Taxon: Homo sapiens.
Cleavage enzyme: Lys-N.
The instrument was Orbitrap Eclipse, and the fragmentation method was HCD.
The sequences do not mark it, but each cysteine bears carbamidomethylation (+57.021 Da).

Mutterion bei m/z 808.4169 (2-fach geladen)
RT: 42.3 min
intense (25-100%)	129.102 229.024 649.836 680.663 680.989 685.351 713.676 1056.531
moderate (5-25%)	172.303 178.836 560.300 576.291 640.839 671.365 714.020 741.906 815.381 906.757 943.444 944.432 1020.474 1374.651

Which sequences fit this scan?
KLGGSQEDQIKNAID (0.99)

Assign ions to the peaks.
560.300 y(5)
1374.651 y(13)
815.381 b(8)
943.444 b(9)
1056.531 b(10)
649.836 b(12)++
685.351 b(13)++
741.906 b(14)++
640.839 b(12)-H2O++

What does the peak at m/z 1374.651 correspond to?
It is y(13) at m/z 1374.651: the last 13 residues (GGSQEDQIKNAID), charge 1+.

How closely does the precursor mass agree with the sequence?
The error is -1.3 ppm, given a calculated m/z of 808.4179.